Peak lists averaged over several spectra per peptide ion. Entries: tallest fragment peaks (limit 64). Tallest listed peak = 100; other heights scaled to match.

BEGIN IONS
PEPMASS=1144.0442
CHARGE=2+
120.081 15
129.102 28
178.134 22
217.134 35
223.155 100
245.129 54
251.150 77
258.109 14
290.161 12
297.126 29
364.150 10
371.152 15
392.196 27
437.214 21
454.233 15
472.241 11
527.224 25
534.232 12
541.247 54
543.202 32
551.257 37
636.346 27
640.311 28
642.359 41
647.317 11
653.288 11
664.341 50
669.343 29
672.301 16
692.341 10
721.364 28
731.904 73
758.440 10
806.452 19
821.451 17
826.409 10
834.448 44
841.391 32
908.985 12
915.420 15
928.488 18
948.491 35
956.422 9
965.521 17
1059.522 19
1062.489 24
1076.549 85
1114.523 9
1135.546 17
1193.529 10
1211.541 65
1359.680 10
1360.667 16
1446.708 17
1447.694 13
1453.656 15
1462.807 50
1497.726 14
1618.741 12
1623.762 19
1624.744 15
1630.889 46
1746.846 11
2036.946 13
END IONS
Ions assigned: y2 at 297.13, y4 at 541.25, y5 at 669.34, y7 at 841.39, y8 at 956.42, y11 at 1211.54, y13 at 1453.66, y15 at 1623.76, y19 at 2036.95, b2 at 251.15, b4 at 437.21, b5 at 551.26, b6 at 664.34, b7 at 721.36, b8 at 834.45, b9 at 948.49, b10 at 1076.55, b14 at 1446.71, b16 at 1618.74, b17 at 1746.85, y11-H2O at 1193.53, b3-H2O at 290.16, b5-NH3 at 534.23, b6-NH3 at 647.32, b10-NH3 at 1059.52, a2 at 223.16, a6 at 636.35, a8 at 806.45, precursor-NH3²⁺ at 1135.55, int PF-CO at 217.13, int PF at 245.13, int PGTD at 371.15, int PFF at 392.20, int PGTDGD at 543.20, imm(F) at 120.08, b14 13C at 1447.69, y15 13C at 1624.74
Proposed peptide: HIGENIGINQPGTDGDKPFFM
Assignment confidence: 99%
Mods: none | Calculated mass: 2286.0739 Da | Explained intensity: 66%

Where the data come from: The sample derives from Escherichia coli. Fragmented using HCD.